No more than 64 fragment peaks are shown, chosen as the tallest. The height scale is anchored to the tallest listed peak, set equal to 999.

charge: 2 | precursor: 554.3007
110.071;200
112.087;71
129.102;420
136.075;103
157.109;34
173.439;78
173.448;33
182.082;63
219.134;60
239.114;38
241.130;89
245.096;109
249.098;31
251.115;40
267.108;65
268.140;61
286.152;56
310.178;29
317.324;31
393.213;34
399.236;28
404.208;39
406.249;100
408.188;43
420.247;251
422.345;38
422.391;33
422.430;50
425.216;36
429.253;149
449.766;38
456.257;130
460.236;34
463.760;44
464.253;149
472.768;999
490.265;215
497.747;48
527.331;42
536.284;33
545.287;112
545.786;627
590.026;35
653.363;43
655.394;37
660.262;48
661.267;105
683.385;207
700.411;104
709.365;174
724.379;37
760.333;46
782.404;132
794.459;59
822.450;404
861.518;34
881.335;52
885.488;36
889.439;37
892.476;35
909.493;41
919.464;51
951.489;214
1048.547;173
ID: REIGVQRSY
P(correct): 99%
Competing matches: none found
Modifications: none
Molecular formula: C47H78N16O15
Mass error: +3.2 ppm
Cleavages seen: 7 of 8
Protein match: Cytosolic carboxypeptidase 1 (AGTPBP1, Q9UPW5)
Organism: Homo sapiens
What each peak is:
112.087  R-NH3 immonium
136.075  Y immonium
182.082  y1
268.140  b2-H2O
286.152  b2
399.236  b3
408.188  y3-NH3
420.247  b7++
425.216  y3
456.257  b4
463.760  b8++
545.786  precursor-NH3++
655.394  a6
683.385  b6
709.365  y6
822.450  y7
909.493  b8-NH3
951.489  y8

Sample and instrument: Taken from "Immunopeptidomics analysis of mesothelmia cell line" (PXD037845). Sample source (organism): Homo sapiens. HLA class I immunopeptidome of a patient-derived epithelioid mesothelioma cell line, explored to find candidate tumor antigens (cancer testis antigens, endogenous retrovirus-derived and modified peptides) for vaccines. HLA-I peptides were immunoprecipitated from one cell line and fractionated into 10 pooled RP-HPLC fractions, each analysed by LC-MS/MS. There was no protease digestion in this experiment. MS/MS acquired on Orbitrap Fusion.